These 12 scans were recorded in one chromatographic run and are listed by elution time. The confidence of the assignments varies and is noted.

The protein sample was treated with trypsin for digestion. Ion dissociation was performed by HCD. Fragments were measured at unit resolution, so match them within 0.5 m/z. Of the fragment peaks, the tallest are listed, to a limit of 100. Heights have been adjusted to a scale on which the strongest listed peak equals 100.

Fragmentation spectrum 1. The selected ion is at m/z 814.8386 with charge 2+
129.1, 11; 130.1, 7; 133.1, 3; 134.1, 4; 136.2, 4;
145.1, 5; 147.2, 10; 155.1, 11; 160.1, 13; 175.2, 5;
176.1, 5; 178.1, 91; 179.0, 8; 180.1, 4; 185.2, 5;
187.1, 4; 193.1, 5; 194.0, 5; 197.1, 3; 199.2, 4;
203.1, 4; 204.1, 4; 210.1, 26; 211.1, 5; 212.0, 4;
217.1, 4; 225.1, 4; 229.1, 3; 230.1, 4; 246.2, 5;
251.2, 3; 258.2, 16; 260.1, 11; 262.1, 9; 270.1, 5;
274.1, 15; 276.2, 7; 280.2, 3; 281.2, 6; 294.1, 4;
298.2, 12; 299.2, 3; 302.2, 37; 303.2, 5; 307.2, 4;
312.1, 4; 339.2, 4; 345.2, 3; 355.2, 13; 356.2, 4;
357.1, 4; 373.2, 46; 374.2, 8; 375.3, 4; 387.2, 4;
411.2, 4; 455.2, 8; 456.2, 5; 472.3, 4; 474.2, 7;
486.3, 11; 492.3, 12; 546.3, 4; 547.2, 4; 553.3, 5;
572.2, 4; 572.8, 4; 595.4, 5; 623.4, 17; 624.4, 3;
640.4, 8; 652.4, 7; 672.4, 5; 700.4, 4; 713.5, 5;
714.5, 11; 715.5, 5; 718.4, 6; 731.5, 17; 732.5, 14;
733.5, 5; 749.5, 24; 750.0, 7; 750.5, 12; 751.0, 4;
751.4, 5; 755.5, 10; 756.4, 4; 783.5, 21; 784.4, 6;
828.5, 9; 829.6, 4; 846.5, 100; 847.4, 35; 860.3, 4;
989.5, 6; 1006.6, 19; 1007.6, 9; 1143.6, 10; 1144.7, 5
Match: [Carbamidomethyl]-DEAIHC[Carbamidomethyl]PPC[Carbamidomethyl]SEEK (tentative) / DE[Carbamidomethyl]AIHC[Carbamidomethyl]PPC[Carbamidomethyl]SEEK (doubtful) / D[Carbamidomethyl]EAIHC[Carbamidomethyl]PPC[Carbamidomethyl]SEEK (doubtful)
Observed mass: 1627.663 Da
Ion assignments (best match): 129.1 y1-H2O, 145.1 a1, 147.2 y1, 258.2 y2-H2O, 274.1 a2, 276.2 y2, 302.2 b2, 345.2 a3, 355.2 b3-H2O, 356.2 b3-H2O M+1, 373.2 b3, 374.2 b3 M+1, 486.3 b4, 492.3 y4, 595.4 a5, 623.4 b5, 624.4 b5 M+1, 652.4 y5, 731.5 y6-H2O, 749.5 y6, 755.5 a6, 783.5 b6, 784.4 b6 M+1, 828.5 y7-H2O, 846.5 y7, 847.4 y7 M+1, 989.5 y8-NH3, 1006.6 y8, 1007.6 y8 M+1, 1143.6 y9, 1144.7 y9 M+1

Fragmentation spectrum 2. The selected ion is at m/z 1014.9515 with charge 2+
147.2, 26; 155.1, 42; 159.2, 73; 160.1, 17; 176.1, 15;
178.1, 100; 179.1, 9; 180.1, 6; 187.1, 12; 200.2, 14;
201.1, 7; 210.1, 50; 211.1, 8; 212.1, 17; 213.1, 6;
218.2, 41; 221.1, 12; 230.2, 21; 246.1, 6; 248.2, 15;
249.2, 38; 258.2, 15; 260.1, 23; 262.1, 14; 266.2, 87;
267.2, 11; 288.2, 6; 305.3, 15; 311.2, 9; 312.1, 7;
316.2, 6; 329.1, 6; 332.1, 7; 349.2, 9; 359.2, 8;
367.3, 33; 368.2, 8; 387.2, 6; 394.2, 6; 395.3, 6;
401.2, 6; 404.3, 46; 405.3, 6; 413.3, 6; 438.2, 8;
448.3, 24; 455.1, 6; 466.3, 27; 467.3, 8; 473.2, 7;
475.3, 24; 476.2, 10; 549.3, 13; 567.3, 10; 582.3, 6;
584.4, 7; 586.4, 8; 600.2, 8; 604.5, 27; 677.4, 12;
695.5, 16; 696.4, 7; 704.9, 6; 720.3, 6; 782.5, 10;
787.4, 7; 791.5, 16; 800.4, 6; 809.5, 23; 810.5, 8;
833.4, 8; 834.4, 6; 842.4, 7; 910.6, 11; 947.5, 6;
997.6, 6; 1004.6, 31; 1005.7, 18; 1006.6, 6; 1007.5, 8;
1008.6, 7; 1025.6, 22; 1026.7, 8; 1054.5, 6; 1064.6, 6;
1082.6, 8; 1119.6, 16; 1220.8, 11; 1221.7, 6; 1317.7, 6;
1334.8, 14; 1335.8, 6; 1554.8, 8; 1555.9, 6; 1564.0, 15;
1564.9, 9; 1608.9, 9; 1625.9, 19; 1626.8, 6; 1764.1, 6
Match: HQTVTQNTN[Deamidated]GNNDEAWAK (confident)
PTMs: deamidation on N9 | Mass error: -2.4 ppm | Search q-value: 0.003 | Observed mass: 2027.888 Da
Ion assignments: 147.2 y1, 159.2 W immonium, 200.2 y2-H2O, 218.2 y2, 248.2 b2-H2O, 249.2 b2-NH3, 266.2 b2, 349.2 b3-H2O, 367.3 b3, 368.2 b3 M+1, 404.3 y3, 405.3 y3 M+1, 448.3 b4-H2O, 466.3 b4, 467.3 b4 M+1, 475.3 y4, 476.2 y4 M+1, 549.3 b5-H2O, 567.3 b5, 586.4 y5-H2O, 604.5 y5, 677.4 b6-H2O, 695.5 b6, 696.4 b6 M+1, 782.5 y14 2+, 791.5 b7-H2O, 809.5 b7, 810.5 b7 M+1, 833.4 y7, 910.6 b8, 947.5 y8, 997.6 a9, 1004.6 y9, 1005.7 y9 M+1, 1007.5 b9-H2O, 1025.6 b9, 1026.7 b9 M+1, 1054.5 a10, 1064.6 b10-H2O, 1082.6 b10, 1119.6 y10, 1220.8 y11, 1221.7 y11 M+1, 1317.7 y12-NH3, 1334.8 y12, 1335.8 y12 M+1, 1554.8 b14, 1555.9 b14 M+1, 1625.9 b15, 1626.8 b15 M+1

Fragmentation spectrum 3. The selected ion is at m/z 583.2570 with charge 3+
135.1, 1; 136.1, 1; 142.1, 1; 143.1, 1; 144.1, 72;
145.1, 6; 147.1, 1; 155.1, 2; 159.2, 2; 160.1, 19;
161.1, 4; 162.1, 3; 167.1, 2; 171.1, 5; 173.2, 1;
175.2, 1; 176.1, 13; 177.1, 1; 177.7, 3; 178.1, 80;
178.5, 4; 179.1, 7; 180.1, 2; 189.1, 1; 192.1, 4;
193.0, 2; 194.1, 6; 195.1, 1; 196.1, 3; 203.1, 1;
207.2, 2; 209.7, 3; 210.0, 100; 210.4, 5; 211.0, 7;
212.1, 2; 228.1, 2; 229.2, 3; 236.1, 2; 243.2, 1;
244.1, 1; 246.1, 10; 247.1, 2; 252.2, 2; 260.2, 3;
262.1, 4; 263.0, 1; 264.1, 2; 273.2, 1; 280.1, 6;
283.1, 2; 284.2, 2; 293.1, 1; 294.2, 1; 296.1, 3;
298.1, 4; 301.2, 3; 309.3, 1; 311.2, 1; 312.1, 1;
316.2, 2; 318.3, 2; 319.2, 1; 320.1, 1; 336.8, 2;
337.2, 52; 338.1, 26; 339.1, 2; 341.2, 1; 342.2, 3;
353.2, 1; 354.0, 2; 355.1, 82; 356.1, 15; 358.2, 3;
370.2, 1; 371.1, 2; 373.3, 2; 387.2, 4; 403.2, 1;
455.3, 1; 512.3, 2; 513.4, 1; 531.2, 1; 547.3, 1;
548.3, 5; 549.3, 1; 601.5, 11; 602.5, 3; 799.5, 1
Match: unassigned
Observed mass: 1746.749 Da

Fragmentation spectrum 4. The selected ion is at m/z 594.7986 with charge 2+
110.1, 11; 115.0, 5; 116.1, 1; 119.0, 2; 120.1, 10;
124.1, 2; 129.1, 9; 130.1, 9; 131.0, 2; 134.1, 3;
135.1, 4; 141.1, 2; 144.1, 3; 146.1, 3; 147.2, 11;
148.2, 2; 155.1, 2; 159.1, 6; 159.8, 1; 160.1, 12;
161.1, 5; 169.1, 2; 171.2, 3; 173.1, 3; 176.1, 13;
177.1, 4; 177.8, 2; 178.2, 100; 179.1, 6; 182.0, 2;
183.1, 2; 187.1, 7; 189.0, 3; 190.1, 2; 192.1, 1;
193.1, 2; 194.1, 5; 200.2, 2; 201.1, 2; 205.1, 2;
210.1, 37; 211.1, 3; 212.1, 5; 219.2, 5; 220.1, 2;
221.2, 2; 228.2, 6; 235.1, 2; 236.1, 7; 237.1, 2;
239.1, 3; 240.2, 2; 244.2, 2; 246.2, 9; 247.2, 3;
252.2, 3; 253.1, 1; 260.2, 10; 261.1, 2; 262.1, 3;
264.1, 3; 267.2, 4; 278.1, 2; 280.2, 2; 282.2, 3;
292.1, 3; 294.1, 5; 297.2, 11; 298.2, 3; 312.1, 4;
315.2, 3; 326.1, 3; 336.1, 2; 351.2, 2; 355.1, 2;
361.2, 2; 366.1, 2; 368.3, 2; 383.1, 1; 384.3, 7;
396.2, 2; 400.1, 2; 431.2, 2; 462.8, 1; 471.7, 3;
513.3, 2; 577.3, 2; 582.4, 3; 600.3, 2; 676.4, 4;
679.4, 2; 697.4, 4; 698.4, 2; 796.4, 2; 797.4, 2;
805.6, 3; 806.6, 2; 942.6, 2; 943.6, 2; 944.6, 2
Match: FVHESLDDVK (leaning)
Observed mass: 1187.583 Da
Ion assignments: 110.1 H immonium, 129.1 y1-H2O, 130.1 y1-NH3, 147.2 y1, 219.2 a2, 228.2 y2-H2O, 246.2 y2, 384.3 b3, 582.4 b5-H2O, 676.4 y6, 805.6 y7, 806.6 y7 M+1, 942.6 y8, 943.6 b8

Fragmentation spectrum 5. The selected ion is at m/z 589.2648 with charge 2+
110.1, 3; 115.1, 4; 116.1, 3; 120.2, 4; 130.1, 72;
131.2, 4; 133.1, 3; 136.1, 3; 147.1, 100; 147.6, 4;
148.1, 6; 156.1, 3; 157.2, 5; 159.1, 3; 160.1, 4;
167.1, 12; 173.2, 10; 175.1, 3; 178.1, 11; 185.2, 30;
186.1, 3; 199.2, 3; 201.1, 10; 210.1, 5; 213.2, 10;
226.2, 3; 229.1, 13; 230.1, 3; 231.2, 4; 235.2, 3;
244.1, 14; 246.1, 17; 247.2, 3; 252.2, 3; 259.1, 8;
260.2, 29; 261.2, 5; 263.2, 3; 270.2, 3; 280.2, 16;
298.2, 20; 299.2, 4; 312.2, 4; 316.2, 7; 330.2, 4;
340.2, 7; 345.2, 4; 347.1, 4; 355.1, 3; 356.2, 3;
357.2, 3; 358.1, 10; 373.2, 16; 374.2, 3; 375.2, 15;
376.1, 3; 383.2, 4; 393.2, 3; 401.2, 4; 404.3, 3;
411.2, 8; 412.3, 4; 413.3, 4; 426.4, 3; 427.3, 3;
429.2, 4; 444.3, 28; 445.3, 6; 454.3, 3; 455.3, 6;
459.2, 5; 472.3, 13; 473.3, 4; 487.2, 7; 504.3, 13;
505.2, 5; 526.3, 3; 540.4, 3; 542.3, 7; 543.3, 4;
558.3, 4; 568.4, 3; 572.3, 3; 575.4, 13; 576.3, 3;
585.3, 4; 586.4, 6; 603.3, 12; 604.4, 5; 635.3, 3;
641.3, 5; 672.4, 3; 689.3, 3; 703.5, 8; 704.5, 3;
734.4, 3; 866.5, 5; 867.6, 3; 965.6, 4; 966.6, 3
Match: MNEEVMPSIQ (confident)
PTMs: none | Mass error: -0.4 ppm | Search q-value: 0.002 | Observed mass: 1176.515 Da | Specificity: one end was not made by the enzyme
Ion assignments: 130.1 y1-NH3, 147.1 y1, 229.1 b2-NH3, 246.1 b2, 260.2 y2, 330.2 y3-NH3, 357.2 b3-H2O, 358.1 b3-NH3, 375.2 b3, 376.1 b3 M+1, 427.3 y4-NH3, 444.3 y4, 445.3 y4 M+1, 487.2 b4-NH3, 504.3 b4, 505.2 b4 M+1, 575.4 y5, 576.3 y5 M+1, 585.3 b5-H2O, 603.3 b5, 604.4 b5 M+1, 734.4 b6

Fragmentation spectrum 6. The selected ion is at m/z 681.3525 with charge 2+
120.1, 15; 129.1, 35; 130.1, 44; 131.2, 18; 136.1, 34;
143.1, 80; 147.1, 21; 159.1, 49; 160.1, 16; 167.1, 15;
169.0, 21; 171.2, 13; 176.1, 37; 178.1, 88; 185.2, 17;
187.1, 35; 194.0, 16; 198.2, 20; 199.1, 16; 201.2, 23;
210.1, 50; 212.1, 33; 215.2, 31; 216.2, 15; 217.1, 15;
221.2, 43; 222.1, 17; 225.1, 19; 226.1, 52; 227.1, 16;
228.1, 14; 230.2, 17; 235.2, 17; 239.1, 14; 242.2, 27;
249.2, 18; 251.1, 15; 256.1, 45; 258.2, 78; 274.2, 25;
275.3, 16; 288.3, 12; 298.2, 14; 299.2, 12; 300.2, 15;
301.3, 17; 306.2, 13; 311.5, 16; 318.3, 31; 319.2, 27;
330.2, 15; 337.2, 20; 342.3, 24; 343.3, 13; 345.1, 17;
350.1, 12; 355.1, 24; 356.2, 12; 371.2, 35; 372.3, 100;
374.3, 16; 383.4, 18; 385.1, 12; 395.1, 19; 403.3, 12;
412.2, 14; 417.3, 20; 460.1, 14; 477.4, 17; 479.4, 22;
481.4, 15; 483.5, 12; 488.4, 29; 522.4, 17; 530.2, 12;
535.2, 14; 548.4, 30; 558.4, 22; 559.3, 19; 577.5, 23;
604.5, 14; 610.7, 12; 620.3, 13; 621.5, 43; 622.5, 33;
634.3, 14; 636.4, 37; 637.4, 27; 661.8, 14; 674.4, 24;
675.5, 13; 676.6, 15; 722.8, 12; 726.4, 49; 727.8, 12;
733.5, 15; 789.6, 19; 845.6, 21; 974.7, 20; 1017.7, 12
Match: [Carbamyl]-DVLQHPAWPQK (leaning)
Observed mass: 1360.690 Da
Ion assignments: 129.1 y1-H2O, 147.1 y1, 230.2 a2, 258.2 b2, 371.2 b3, 372.3 y3, 558.4 y4, 636.4 b5, 726.4 y6

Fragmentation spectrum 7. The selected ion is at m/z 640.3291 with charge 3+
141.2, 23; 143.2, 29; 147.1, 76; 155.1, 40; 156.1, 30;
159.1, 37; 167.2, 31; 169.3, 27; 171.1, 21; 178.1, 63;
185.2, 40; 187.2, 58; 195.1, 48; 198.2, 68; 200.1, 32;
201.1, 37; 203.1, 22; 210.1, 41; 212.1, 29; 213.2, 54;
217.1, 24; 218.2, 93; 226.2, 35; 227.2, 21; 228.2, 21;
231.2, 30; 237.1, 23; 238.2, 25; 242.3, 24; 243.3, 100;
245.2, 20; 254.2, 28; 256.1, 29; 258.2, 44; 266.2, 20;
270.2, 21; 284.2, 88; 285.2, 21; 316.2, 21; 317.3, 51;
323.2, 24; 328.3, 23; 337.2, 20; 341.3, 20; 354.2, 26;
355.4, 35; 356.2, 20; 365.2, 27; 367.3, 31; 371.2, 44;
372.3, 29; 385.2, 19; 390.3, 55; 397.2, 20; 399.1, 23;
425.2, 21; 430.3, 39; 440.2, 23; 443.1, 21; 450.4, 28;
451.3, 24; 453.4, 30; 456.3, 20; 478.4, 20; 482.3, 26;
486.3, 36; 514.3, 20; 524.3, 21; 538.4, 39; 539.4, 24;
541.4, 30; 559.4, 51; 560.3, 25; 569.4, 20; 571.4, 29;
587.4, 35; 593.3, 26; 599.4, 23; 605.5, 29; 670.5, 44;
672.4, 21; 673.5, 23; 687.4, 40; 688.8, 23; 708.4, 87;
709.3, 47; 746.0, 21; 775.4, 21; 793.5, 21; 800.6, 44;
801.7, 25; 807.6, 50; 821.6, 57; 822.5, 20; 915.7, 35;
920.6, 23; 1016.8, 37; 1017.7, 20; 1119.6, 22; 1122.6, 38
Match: no peptide assigned
Observed mass: 1917.965 Da

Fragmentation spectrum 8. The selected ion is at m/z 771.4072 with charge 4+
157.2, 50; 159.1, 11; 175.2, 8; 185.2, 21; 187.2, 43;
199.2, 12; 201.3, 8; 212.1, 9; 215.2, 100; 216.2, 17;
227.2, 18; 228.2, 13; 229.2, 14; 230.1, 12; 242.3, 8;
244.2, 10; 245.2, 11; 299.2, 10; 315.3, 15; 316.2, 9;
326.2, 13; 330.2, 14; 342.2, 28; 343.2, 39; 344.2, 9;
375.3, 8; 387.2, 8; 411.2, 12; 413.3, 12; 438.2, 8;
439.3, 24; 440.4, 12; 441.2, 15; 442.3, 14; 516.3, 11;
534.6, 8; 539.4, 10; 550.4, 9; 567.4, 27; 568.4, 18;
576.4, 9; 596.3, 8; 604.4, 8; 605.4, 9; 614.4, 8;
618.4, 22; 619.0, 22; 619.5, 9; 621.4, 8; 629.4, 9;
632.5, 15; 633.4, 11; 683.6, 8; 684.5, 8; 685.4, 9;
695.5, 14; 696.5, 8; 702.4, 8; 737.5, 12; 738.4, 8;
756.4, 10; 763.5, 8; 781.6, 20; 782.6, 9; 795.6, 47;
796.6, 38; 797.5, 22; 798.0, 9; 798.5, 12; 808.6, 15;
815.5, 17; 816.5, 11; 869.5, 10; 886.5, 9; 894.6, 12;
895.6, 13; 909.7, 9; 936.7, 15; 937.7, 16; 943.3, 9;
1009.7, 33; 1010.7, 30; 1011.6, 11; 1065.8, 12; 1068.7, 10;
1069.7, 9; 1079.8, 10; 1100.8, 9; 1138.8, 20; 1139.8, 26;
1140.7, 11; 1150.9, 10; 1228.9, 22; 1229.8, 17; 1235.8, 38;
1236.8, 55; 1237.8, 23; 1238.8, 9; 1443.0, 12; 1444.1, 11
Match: AISNNEADAVTLDGGLVYEAGLKPNNLKPV (fairly confident)
PTMs: none | Mass error: +0.5 ppm | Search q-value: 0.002 | Observed mass: 3081.600 Da | Specificity: one end was not made by the enzyme
Ion assignments: 157.2 a2, 185.2 b2, 215.2 y2, 244.2 a3, 343.2 y3, 439.3 y4-NH3, 629.4 b6, 683.6 b7-NH3, 684.5 y6, 763.5 y7-H2O, 781.6 y7, 782.6 y7 M+1, 815.5 b8, 816.5 b8 M+1, 869.5 b9-NH3, 886.5 b9, 909.7 y8, 1068.7 b11-H2O, 1079.8 y10, 1150.9 y11, 1443.0 y13, 1444.1 y13 M+1

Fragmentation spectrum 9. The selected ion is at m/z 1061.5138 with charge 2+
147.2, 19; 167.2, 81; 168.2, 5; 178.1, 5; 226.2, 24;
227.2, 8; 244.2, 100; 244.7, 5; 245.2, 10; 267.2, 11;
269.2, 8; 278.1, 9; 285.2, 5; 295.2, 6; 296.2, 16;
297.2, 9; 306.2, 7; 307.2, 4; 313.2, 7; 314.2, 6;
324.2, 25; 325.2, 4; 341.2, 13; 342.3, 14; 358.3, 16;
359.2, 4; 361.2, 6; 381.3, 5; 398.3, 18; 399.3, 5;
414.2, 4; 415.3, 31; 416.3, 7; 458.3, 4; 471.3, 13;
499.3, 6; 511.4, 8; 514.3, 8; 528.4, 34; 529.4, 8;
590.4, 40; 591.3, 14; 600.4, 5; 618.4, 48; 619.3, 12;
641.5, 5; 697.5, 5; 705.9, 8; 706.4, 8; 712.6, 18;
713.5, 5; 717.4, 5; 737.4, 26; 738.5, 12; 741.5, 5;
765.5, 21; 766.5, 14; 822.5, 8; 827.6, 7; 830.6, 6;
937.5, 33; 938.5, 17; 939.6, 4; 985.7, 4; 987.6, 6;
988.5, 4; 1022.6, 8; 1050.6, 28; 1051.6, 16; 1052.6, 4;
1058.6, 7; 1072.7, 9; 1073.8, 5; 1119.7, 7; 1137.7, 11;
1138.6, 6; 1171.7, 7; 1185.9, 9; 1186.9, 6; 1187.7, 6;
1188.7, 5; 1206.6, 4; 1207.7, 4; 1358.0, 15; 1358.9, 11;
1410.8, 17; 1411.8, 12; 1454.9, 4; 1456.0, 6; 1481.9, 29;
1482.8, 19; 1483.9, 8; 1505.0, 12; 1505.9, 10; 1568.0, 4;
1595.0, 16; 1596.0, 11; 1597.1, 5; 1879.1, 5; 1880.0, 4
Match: FFEH[Carbamidomethyl]FGDLSSADAILGNPK (tentative) / FFE[Carbamidomethyl]HFGDLSSADAILGNPK (doubtful)
Observed mass: 2121.013 Da
Ion assignments (best match): 147.2 y1, 226.2 y2-H2O, 244.2 y2, 267.2 a2, 295.2 b2, 341.2 y3-NH3, 358.3 y3, 359.2 y3 M+1, 398.3 y4-NH3, 399.3 y4-NH3 M+1, 415.3 y4, 416.3 y4 M+1, 511.4 y5-NH3, 528.4 y5, 529.4 y5 M+1, 590.4 a4, 600.4 b4-H2O, 618.4 b4, 619.3 b4 M+1, 641.5 y6, 705.9 b12 2+, 712.6 y7, 713.5 y7 M+1, 737.4 a5, 765.5 b5, 766.5 b5 M+1, 822.5 b6, 827.6 y8, 937.5 b7, 938.5 b7 M+1, 985.7 y10, 1022.6 a8, 1050.6 b8, 1051.6 b8 M+1, 1072.7 y11, 1073.8 y11 M+1, 1119.7 b9-H2O, 1137.7 b9, 1138.6 b9 M+1, 1185.9 y12, 1186.9 y12 M+1, 1206.6 b10-H2O, 1358.0 y14, 1358.9 y14 M+1, 1410.8 b12, 1411.8 b12 M+1, 1481.9 b13, 1482.8 b13 M+1, 1505.0 y15, 1505.9 y15 M+1, 1595.0 b14, 1596.0 b14 M+1, 1879.1 b17, 1880.0 b17 M+1

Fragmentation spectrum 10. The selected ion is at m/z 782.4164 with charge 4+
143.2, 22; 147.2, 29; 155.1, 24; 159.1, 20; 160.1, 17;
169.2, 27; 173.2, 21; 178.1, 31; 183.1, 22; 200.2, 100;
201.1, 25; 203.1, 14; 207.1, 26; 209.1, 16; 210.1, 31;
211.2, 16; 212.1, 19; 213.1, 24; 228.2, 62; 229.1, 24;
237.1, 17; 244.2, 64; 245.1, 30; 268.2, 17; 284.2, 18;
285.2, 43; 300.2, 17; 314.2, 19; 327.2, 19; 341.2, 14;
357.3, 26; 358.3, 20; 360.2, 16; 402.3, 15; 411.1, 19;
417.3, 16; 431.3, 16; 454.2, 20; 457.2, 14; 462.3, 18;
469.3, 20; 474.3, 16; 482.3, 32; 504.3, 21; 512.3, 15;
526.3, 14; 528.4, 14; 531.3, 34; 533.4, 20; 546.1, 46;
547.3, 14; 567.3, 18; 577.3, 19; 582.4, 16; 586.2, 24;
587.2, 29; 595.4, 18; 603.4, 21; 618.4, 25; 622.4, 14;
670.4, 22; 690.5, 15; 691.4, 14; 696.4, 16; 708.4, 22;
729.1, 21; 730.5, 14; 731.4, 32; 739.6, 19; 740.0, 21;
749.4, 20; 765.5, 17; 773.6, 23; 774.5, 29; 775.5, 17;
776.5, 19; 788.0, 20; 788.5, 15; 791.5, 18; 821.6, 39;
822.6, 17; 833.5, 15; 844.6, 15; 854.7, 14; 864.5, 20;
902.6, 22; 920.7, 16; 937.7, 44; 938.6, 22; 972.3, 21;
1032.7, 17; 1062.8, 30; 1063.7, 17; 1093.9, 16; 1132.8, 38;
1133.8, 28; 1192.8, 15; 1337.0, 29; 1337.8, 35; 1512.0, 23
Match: [Carbamidomethyl]-LLSHSLLVTLAC[Carbamidomethyl]HLPNDFTPAVHASLDK (doubtful) / LLSH[Carbamidomethyl]SLLVTLAC[Carbamidomethyl]HLPNDFTPAVHASLDK (doubtful)
Observed mass: 3125.636 Da
Ion assignments (best match): 143.2 a1, 147.2 y1, 244.2 y2-H2O, 284.2 b2, 357.3 y3-H2O, 462.3 y4, 533.4 y5, 595.4 b5, 670.4 y6, 690.5 b6-H2O, 708.4 b6, 821.6 b7, 822.6 b7 M+1, 902.6 b8-H2O, 920.7 b8, 937.7 y9, 938.6 y9 M+1, 1512.0 y14

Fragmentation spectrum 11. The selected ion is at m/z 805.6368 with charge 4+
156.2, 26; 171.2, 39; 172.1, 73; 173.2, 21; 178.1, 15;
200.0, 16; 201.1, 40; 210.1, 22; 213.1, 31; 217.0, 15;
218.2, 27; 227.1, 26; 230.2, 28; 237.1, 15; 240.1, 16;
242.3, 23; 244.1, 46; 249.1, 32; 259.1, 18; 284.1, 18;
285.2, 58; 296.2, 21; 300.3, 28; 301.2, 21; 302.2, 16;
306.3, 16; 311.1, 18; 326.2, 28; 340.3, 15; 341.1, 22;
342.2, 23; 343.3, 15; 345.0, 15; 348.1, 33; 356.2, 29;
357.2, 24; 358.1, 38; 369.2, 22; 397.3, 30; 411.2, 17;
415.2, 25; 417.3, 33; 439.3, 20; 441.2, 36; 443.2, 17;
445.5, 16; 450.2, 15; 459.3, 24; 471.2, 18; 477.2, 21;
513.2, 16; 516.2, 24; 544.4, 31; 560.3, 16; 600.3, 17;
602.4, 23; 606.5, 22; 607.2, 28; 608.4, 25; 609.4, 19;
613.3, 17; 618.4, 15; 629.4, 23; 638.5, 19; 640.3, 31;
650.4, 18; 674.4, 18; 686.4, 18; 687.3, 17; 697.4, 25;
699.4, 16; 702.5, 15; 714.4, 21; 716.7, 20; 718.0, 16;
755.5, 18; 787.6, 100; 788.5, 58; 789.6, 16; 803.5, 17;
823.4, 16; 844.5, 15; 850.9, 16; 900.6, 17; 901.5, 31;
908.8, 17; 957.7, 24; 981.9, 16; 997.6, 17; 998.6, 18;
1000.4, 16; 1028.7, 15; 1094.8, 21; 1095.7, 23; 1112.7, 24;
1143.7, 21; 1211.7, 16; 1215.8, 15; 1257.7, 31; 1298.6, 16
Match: KDPEGLFLQDNIVAEFSVDENGH[Carbamidomethyl]MSATAK (tentative) / KDPEGLFLQDNIVAEFSVDE[Carbamidomethyl]NGHMSATAK (doubtful) / KDPEGLFLQDNIVAEFSVD[Carbamidomethyl]ENGHMSATAK (doubtful)
Observed mass: 3218.518 Da
Ion assignments (best match): 171.2 b3 2+, 218.2 y2, 244.1 b2, 341.1 b3, 459.3 y5-H2O, 477.2 y5, 629.4 b11 2+, 640.3 b6, 787.6 b7, 788.5 b7 M+1, 900.6 b8, 1028.7 b9, 1143.7 b10, 1257.7 b11

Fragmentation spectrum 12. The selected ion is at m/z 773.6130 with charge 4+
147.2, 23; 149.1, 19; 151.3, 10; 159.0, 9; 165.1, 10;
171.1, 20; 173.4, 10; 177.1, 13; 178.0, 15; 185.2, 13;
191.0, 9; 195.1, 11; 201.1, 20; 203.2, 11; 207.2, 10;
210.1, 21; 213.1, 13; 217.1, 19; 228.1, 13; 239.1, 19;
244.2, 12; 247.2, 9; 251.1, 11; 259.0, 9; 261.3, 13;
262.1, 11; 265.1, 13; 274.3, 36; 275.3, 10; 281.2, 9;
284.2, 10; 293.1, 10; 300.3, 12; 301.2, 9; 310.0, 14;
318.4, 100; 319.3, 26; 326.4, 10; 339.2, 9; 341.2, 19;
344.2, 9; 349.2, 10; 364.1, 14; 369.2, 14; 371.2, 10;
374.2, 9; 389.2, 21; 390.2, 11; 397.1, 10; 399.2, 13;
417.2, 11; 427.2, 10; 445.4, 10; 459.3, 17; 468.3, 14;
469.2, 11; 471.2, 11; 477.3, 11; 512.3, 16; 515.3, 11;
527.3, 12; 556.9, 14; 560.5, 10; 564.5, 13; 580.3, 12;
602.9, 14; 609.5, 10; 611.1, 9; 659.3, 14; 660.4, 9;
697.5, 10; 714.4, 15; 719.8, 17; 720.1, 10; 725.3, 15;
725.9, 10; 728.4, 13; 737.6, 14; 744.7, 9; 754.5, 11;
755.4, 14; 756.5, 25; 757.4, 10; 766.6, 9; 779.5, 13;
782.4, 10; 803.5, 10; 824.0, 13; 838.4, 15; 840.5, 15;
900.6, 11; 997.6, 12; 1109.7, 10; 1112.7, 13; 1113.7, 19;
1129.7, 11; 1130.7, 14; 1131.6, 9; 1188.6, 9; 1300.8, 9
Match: DPEGLFLQDNIVAEFSVDENGH[Carbamidomethyl]MSATAK (doubtful) / DPEGLFLQDNIVAEFSVDE[Carbamidomethyl]NGHMSATAK (doubtful) / DPEGLFLQDNIVAEFSVDENGHM[Carbamidomethyl]SATAK (doubtful)
Observed mass: 3090.423 Da
Ion assignments (best match): 147.2 y1, 185.2 a2, 195.1 b2-H2O, 213.1 b2, 399.2 b4, 459.3 y5-H2O, 477.3 y5, 512.3 b5, 659.3 b6, 840.5 y15 2+, 1129.7 b10